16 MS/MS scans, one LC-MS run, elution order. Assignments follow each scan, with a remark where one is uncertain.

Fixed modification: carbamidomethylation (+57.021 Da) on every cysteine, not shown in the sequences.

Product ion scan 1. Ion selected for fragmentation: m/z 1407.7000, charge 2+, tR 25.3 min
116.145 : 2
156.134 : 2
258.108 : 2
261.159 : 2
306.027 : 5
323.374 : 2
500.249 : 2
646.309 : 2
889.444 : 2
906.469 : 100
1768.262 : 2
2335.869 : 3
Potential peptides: no peptide assigned

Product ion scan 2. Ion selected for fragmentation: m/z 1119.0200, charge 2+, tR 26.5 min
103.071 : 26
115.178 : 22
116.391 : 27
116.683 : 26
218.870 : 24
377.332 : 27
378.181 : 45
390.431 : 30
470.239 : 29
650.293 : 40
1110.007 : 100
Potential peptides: {"RSPEEKQEMLQTEGSQCAK via the M+1 peak": "possible, 55%"}
Peaks accounted for: y3 = 378.18, y6 = 650.29, b4 = 470.24, precursor-NH3²⁺ = 1110.01

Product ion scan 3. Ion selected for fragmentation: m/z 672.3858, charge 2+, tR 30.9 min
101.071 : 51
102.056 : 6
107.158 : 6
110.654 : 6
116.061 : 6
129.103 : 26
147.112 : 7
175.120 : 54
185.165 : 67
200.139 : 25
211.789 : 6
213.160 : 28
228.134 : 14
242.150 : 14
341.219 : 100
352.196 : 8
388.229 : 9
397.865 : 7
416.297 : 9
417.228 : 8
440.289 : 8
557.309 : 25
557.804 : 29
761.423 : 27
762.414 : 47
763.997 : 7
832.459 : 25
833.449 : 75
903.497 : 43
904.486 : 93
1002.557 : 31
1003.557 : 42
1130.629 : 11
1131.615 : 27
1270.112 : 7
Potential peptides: {"VIQVAAGSSN[+0.9840]LKR": "probable, 95%"}
Peaks accounted for: y1 = 175.12, y3 = 416.30, y7 = 762.41, y8 = 833.45, y8²⁺ = 417.23, y9 = 904.49, y10 = 1003.56, y11 = 1131.62, b2 = 213.16, b3 = 341.22, b4 = 440.29, y11-H2O²⁺ = 557.31, y11-NH3²⁺ = 557.80, a2 = 185.17, QV-CO internal = 200.14, QV internal = 228.13, IQ internal = 242.15, Q immonium = 101.07

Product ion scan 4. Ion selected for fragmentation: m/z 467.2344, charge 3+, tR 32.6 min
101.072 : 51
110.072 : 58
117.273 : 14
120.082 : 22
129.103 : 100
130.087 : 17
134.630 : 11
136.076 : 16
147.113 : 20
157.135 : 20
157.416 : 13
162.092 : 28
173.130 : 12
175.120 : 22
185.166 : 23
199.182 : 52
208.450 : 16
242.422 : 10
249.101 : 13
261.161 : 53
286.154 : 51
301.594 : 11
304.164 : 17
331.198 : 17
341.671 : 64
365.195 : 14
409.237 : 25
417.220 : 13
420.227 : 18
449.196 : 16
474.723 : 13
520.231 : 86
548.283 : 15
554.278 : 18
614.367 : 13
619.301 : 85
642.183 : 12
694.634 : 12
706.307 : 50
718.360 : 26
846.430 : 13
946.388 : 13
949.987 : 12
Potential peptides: {"[+26.0157]-VYQHQVVANCR": "probable, 85%"}
Peaks accounted for: y1 = 175.12, y3 = 449.20, y4 = 520.23, y5 = 619.30, y7 = 846.43, b3 = 417.22, b4 = 554.28, b5²⁺ = 341.67, a2 = 261.16, HQV internal = 365.20, Q immonium = 101.07, H immonium = 110.07, Y immonium = 136.08

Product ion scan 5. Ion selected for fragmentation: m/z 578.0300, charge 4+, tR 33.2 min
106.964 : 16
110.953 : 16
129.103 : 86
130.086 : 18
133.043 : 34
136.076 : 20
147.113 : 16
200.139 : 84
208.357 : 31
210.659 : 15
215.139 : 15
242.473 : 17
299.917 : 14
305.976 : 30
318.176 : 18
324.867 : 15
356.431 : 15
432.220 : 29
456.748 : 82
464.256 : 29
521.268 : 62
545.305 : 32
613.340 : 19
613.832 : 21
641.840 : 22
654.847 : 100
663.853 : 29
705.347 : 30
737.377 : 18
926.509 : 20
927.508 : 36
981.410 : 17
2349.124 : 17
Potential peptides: {"IIREREDEIATM[+15.9949]ECINNGK via the M+2 peak": "confident, 99%"}
Peaks accounted for: y1 = 147.11, y3 = 318.18, y4 = 432.22, y5 = 545.31, y8 = 981.41, b7²⁺ = 456.75, b8²⁺ = 521.27, b11²⁺ = 663.85, b12²⁺ = 737.38, y1-H2O = 129.10, y1-NH3 = 130.09, b11-H2O²⁺ = 654.85, C(cam) immonium = 133.04

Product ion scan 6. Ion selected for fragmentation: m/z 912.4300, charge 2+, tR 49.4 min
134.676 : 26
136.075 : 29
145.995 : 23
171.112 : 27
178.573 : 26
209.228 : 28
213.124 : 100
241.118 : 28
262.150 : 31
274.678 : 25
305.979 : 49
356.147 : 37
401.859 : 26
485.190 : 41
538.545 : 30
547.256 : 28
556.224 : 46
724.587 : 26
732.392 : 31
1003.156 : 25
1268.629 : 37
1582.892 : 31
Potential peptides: {"[+26.0157]-DVDEAYMNKVELESR": "possible, 40%"}
Peaks accounted for: y2 = 262.15, y6 = 732.39, y10 = 1268.63, b2 = 241.12, b3 = 356.15, b4 = 485.19, b5 = 556.22, a2 = 213.12, Y immonium = 136.08

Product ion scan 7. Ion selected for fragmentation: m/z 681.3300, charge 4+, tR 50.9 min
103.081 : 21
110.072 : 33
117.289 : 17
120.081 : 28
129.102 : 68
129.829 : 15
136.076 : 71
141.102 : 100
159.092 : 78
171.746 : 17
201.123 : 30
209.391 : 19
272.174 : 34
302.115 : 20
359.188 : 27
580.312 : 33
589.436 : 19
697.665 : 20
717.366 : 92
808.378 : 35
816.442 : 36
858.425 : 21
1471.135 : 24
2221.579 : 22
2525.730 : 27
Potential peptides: {"LSSIDLNDQVEGDDRAFEVWQER via the M+1 peak": "possible, 45%"}
Peaks accounted for: y5 = 717.37, y5²⁺ = 359.19, b2 = 201.12, b8 = 858.43, F immonium = 120.08, W immonium = 159.09

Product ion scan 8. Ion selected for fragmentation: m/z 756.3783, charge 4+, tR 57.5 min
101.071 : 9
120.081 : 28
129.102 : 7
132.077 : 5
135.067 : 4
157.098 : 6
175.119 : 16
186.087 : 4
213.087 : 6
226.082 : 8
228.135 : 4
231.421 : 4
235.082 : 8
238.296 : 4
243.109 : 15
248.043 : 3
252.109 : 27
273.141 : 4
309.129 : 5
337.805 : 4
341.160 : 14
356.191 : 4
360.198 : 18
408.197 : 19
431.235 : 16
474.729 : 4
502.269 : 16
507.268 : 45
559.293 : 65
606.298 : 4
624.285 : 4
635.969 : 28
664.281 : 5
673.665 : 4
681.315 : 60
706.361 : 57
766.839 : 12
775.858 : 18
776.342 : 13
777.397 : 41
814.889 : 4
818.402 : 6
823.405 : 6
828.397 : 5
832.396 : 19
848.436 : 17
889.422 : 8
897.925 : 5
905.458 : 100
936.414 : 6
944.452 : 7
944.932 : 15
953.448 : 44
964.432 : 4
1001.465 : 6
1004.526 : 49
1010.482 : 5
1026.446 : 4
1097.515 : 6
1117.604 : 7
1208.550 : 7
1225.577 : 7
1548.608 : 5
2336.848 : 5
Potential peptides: none found

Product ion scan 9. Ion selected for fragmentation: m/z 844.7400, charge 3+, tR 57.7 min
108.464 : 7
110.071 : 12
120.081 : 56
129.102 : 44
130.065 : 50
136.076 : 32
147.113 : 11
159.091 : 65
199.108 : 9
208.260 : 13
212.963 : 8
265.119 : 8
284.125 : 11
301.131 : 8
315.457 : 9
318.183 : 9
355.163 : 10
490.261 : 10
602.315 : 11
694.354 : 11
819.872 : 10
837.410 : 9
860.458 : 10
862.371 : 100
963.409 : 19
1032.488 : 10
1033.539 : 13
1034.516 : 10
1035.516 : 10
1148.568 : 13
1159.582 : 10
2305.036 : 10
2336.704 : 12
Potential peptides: {"LRAGFVGGQFWSVYTPCDTQNK via the M+1 peak": "possible, 60%"}
Peaks accounted for: y1 = 147.11, y4 = 490.26, y7 = 862.37, y8 = 963.41, y1-H2O = 129.10, TP internal = 199.11, YT internal = 265.12, F immonium = 120.08, Y immonium = 136.08, W immonium = 159.09

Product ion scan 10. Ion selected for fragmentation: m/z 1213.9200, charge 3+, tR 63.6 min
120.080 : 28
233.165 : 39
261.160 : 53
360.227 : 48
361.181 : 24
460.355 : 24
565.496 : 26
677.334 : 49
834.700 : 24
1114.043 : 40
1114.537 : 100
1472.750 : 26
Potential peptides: {"FLVFVANFDENDPKTFEGVDPQTTSMRDVYR via the M+2 peak": "possible, 50%"}
Peaks accounted for: y11²⁺ = 677.33, y19²⁺ = 1114.04, b2 = 261.16, b3 = 360.23, a2 = 233.17, F immonium = 120.08, y19²⁺ 13C = 1114.54

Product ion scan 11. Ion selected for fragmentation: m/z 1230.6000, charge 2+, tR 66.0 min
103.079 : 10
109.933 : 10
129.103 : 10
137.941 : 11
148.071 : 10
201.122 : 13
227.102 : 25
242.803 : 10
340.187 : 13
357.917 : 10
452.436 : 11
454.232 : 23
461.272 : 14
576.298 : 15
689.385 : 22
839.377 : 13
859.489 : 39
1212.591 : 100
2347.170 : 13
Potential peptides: {"NGDPELNVIQN[+0.9840]YNEGIIDNLSK": "unlikely, 15%", "N[+0.9840]GDPELNVIQNYNEGIIDNLSK": "unlikely, 15%", "NGDPELNVIQNYNEGIIDNLSK via the M+1 peak": "unlikely, 10%", "NGDPELNVIQNYN[+0.9840]EGIIDNLSK": "unlikely, 10%"}
Deamidation and a 13C precursor both add about 1 Da.
Peaks accounted for (top candidate): y4 = 461.27, y5 = 576.30, y6 = 689.39, y8 = 859.49, y1-H2O = 129.10, PEL internal = 340.19, PELN internal = 454.23

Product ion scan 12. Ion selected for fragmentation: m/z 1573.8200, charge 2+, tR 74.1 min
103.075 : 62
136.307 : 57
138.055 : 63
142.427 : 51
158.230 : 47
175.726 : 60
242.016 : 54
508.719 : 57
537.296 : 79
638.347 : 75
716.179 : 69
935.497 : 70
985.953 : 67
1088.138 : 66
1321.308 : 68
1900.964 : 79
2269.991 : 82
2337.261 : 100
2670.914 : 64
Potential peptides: {"GSAVYAIFLHWPENGVLNLESPITTSTTK via the M+1 peak": "unlikely, 35%"}
Peaks accounted for: y5 = 537.30, y6 = 638.35, y9 = 935.50, y18 = 1900.96

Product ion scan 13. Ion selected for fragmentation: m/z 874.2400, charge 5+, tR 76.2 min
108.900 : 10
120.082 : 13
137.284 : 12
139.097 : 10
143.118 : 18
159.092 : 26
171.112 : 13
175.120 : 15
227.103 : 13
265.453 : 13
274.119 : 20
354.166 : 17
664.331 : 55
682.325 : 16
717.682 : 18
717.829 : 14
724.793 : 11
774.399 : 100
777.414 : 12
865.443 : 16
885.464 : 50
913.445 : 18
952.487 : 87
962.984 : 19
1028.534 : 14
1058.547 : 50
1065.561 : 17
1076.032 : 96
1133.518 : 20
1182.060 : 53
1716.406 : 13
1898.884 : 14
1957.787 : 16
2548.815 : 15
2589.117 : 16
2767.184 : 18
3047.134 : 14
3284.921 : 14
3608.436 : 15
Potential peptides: {"GIICLISVFGTHHNPAVWPDPEVYDPFRFDPENIKER via the M+2 peak": "possible, 50%", "GIICLISVFGTHHN[+0.9840]PAVWPDPEVYDPFRFDPENIKER via the M+1 peak": "unlikely, 5%"}
Deamidation and a 13C precursor both add about 1 Da.
Peaks accounted for (top candidate): y1 = 175.12, y7 = 885.46, y12²⁺ = 774.40, y14²⁺ = 913.45, y15²⁺ = 962.98, y17²⁺ = 1076.03, y17³⁺ = 717.68, y19²⁺ = 1182.06, b2 = 171.11, a2 = 143.12, PE internal = 227.10, IC internal = 274.12, F immonium = 120.08, W immonium = 159.09

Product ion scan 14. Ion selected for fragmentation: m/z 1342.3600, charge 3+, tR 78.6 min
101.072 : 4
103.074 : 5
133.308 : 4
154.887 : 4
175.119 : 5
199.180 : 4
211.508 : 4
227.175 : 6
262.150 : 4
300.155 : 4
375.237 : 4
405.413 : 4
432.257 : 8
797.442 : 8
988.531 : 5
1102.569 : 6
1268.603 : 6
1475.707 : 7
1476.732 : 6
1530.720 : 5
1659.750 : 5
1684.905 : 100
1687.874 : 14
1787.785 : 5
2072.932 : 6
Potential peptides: {"QVLGSLVSLEMGKILVEGVGEVQEYVDICDYAVGLSR": "possible, 60%"}
Peaks accounted for: y1 = 175.12, y2 = 262.15, y3 = 375.24, y4 = 432.26, y11 = 1268.60, y13 = 1530.72, y14 = 1659.75, y18 = 2072.93, a1 = 101.07

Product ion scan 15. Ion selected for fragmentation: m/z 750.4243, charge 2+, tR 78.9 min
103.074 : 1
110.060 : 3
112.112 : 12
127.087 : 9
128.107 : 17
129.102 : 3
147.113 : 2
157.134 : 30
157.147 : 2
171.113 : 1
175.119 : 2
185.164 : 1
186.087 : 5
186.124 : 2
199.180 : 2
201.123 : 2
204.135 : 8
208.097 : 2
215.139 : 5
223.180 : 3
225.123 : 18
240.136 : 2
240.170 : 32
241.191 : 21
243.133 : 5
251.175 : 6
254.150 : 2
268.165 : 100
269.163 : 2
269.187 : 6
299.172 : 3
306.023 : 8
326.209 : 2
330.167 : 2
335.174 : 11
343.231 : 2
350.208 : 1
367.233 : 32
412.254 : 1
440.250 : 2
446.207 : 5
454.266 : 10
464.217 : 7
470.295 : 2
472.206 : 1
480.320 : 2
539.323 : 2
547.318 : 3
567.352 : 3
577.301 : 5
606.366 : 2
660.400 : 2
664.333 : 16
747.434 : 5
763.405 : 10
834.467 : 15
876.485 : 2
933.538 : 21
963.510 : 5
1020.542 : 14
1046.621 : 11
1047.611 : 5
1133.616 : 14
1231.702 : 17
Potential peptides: {"[+26.0157]-IQVLGSLVSLEMGK": "probable, 85%"}
Peaks accounted for: y1 = 147.11, y2 = 204.14, y3 = 335.17, y4 = 464.22, y5 = 577.30, y6 = 664.33, y7 = 763.41, y8 = 876.49, y9 = 963.51, y10 = 1020.54, y11 = 1133.62, b2 = 268.17, b3 = 367.23, b4 = 480.32, y1-H2O = 129.10, y2-H2O = 186.12, y4-H2O = 446.21, b3-NH3 = 350.21, b6-H2O = 606.37, a1 = 112.11, a2 = 240.17, LG internal = 171.11, SL internal = 201.12, LE-CO internal = 215.14, LE-H2O internal = 225.12, LE internal = 243.13, SLE internal = 330.17

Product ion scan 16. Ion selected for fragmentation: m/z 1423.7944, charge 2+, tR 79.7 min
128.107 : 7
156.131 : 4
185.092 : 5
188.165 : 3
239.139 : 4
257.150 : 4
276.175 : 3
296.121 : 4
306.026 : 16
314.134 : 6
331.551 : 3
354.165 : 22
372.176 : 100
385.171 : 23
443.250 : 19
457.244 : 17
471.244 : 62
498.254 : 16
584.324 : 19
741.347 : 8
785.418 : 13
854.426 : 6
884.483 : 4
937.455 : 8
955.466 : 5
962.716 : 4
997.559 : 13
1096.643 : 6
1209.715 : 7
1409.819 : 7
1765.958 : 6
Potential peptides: {"[+42.0106]-ITDVIPSEAINELTVLVLVNTIYFK": "possible, 40%"}
Peaks accounted for: y3 = 457.24, y6 = 785.42, y7 = 884.48, y8 = 997.56, y9 = 1096.64, y10 = 1209.72, y12 = 1409.82, b2 = 257.15, b3 = 372.18, b4 = 471.24, b5 = 584.32, b2-H2O = 239.14, b3-H2O = 354.17, a1 = 128.11, a4 = 443.25, PS internal = 185.09, PSE-H2O internal = 296.12, PSE internal = 314.13, PSEA internal = 385.17, PSEAI internal = 498.25

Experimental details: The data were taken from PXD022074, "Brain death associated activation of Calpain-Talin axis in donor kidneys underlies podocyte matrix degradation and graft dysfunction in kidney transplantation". Material from Homo sapiens was analysed. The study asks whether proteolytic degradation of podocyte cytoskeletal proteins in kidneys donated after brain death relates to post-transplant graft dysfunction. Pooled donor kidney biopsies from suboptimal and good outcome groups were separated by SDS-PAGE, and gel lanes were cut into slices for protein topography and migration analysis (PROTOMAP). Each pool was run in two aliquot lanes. Enzymatic digestion was performed using trypsin. Note that the instrument was Q Exactive HF.